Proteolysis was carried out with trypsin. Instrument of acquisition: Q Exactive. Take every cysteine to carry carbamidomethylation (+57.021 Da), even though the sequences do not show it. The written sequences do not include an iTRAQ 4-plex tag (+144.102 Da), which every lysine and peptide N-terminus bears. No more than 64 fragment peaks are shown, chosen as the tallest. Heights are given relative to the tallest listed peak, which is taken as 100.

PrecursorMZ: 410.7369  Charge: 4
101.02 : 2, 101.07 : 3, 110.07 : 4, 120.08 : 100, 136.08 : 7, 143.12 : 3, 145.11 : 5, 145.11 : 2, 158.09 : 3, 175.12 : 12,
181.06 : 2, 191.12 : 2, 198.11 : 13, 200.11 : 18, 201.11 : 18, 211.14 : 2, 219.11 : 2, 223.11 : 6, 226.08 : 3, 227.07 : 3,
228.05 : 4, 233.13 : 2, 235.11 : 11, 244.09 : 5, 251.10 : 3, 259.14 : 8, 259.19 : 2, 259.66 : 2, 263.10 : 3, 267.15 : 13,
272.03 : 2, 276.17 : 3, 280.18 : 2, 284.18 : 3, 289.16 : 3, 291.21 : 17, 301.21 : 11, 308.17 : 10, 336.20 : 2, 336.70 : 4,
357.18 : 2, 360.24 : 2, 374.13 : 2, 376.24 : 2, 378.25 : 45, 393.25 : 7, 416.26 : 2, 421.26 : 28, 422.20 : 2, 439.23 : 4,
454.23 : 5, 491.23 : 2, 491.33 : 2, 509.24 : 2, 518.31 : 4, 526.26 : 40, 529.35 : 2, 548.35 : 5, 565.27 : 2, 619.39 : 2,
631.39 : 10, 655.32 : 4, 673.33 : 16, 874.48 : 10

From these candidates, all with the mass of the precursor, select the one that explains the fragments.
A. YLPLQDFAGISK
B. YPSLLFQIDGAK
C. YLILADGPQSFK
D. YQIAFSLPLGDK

A, i.e. YLPLQDFAGISK.

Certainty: confident
Interpreted peaks: [(101.07, "Q immonium"), (120.08, "F immonium"), (136.08, "Y immonium"), (145.11, "cleaved tag"), (191.12, "int. FA-CO"), (211.14, "int. LP"), (219.11, "int. FA"), (235.11, "int. DF-CO"), (244.09, "int. QD"), (263.10, "int. DF"), (280.18, "a1"), (291.21, "y1"), (308.17, "b1"), (357.18, "int. LQD"), (360.24, "y2-H2O"), (378.25, "y2"), (421.26, "b2"), (454.23, "int. PLQD"), (491.33, "y3"), (518.31, "b3"), (548.35, "y4"), (619.39, "y5"), (631.39, "b4"), (874.48, "b6")]